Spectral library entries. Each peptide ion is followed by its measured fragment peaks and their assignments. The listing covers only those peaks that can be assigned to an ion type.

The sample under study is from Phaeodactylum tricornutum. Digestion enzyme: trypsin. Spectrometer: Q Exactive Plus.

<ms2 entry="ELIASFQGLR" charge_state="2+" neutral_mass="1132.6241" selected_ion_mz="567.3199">
<masses>84.045 86.097 101.071 102.055 120.081 157.133 158.092 175.118 185.128 215.138 225.123 243.133 338.206 345.223 473.282 620.349 707.380 778.416 891.500</masses>
<heights>7 100 5 7 16 7 4 23 6 48 8 32 8 8 7 12 36 56 22</heights>
<annotation>"immonium E-H2O" "immonium L/I" "immonium Q" "a_1" "immonium F" "internal-IA-CO" "y_1-NH3" "y_1" "internal-IA" "a_2" "b_2-H2O" "b_2" "b_3-H2O" "y_3" "y_4" "y_5" "y_6" "y_7" "y_8"</annotation>
</ms2>
Est. probability: 99%

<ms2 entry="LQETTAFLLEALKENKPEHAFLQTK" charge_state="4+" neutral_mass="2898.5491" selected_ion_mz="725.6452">
<masses>214.153 225.122 233.163 242.148 248.158 261.158 343.196 535.782 636.366 707.396 752.750 776.414 785.413 844.457 877.481 941.996 998.545 1055.091 1070.562 1128.625</masses>
<heights>48 50 22 100 25 21 18 22 19 21 19 18 19 21 28 37 54 30 67 39</heights>
<annotation>"a_2" "b_2-NH3" "internal-FL-CO" "b_2" "y_2" "internal-FL" "a_3" "y_9(2+)" "y_5" "y_6" "y_19(3+)" "y_13-H2O(2+)" "y_13(2+)" "y_7" "y_15(2+)" "y_16(2+)" "y_17(2+)" "y_18(2+)" "y_9" "y_19(2+)"</annotation>
</ms2>
Est. probability: 98%